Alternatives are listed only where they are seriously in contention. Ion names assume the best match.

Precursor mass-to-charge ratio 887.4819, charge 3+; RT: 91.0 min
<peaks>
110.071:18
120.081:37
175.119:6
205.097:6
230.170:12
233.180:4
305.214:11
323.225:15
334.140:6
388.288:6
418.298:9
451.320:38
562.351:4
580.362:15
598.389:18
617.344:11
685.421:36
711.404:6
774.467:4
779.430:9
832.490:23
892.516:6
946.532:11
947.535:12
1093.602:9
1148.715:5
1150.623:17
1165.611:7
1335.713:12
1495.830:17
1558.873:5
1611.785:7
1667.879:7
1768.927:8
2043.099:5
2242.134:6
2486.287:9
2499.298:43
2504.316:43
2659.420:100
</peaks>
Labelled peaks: 175.119 is y1, 305.214 is whole tag, 418.298 is b1, 617.344 is y5, 779.430 is b4, 892.516 is b5, 1148.715 is y7, 1165.611 is b8, 1495.830 is y10, 1611.785 is b12, 1667.879 is y12, 1768.927 is y13
Match: [TMTpro]-LTMELTGDSMEVK[TMTpro]PIMTR
Estimated confidence: firm, 99%
Other contenders: n/a
Modifications: a TMTpro tag on the N-terminus and a TMTpro tag on K13 | Calculated monoisotopic mass: 2659.4244 Da | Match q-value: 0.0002

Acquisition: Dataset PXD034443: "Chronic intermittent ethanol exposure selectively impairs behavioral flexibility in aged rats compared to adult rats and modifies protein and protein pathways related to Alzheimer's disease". Sample species: Rattus norvegicus. The proteins had been digested by trypsin. Recorded on Q Exactive HF.